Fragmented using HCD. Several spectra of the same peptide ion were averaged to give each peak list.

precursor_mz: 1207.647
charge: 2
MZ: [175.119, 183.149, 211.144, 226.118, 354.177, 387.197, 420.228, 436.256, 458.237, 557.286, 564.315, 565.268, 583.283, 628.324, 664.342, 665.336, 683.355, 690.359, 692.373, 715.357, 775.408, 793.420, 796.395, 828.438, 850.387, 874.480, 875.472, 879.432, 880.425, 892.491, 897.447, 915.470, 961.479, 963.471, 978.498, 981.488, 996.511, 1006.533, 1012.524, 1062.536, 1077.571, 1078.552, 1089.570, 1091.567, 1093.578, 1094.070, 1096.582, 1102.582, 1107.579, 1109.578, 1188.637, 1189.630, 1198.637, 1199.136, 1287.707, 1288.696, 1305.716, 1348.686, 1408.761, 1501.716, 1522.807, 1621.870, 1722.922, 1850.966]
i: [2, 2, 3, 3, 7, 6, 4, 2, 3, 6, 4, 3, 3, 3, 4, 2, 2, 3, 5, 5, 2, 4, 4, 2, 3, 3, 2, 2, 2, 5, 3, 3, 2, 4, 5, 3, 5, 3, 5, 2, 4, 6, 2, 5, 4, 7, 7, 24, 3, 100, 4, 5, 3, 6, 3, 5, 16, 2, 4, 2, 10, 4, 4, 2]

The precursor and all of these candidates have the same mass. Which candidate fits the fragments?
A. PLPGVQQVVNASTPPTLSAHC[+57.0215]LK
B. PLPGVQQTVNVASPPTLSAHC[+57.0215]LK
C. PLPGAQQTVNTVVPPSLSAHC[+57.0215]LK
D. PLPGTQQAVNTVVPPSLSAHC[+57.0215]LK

PLPGAQQTVNTVVPPSLSAHC[+57.0215]LK (C).

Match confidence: 0.99
Peak assignments: 1109.578 (y10); 1102.582 (y21++); 1305.716 (b13); 1522.807 (y14); 354.177 (internal-PGAQ); 1094.070 (y21-NH3++); 557.286 (y4); 1199.136 (parent-NH3++); 892.491 (b9); 1091.567 (y10-H2O); 1012.524 (y9); 715.357 (y6); 1189.630 (b12-NH3); 1288.696 (b13-NH3); 692.373 (b7); 1408.761 (y13); 1188.637 (b12-H2O); 1093.578 (y21-H2O++); 1722.922 (y16); 420.228 (y3); 1621.870 (y15); 564.315 (b6); 793.420 (b8); 1287.707 (b13-H2O); 1006.533 (b10); 1198.637 (parent-H2O++); 583.283 (internal-PGAQQT); 1107.579 (b11); 226.118 (internal-PGA); 874.480 (b9-H2O); 915.470 (y8); 211.144 (b2); 628.324 (y5); 436.256 (b5); 1089.570 (b11-H2O); 828.438 (y7); 183.149 (a2); 1850.966 (y17); 775.408 (b8-H2O); 875.472 (b9-H2O iso1)